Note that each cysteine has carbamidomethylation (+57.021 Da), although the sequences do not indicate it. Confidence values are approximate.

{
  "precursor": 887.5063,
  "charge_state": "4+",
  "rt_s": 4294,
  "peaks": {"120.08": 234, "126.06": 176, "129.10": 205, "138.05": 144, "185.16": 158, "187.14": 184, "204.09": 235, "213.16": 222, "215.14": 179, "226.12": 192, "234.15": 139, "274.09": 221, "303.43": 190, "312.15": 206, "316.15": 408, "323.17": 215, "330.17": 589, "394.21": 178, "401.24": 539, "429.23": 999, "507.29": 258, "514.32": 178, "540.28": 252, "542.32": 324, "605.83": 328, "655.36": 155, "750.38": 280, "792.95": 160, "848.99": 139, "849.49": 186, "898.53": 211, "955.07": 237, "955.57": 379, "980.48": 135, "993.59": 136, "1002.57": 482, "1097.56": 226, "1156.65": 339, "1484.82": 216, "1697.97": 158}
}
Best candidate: ITDVIPPQAINEFTVLVLVNTIYFKGLWKSK (probable)
Modifications: none
Elemental formula: C170H268N38O44
Calculated mass: 3545.9902 Da
Matched intensity: 74%
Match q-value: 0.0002
Protein match: Antithrombin-III (SERPINC1, P41361)
Taxon: Bos taurus
Observed mass: 3545.996 Da
Order not fixed by the main ion series: I1-T2, P6-V15, L18-V19, N20-I22, F24-K29, S30-K31
Identified fragments: 429.23 [b4] | 330.17 [b3] | 401.24 [a4] | 1002.57 [y26 3+] | 316.15 [TDV internal] | 955.57 [y16 2+ iso1] | 1156.65 [y9] | 542.32 [b5] | 507.29 [PPQAI internal] | 955.07 [y16 2+] | 120.08 [imm(F)] | 213.16 [VI internal] | 1484.82 [y12] | 323.17 [PPQ internal] | 898.53 [y15 2+] | 312.15 [b3-H2O] | 129.10 [y1-H2O] | 226.12 [PQ internal] | 849.49 [y14 2+ iso1] | 187.14 [a2] | 215.14 [b2] | 394.21 [PPQA internal] | 514.32 [a5] | 185.16 [VI-CO internal] | 848.99 [y14 2+] | 234.15 [y2] | 993.59 [y8]

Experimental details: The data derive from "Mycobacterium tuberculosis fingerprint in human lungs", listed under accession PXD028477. Species listed for the study: Homo sapiens and Mycobacterium tuberculosis H37Rv. Conditions of this sample: material: exhaled breath condensate; extract: total protein, trypsin digest. Enzyme used for proteolysis: trypsin. Instrument: Q Exactive HF-X.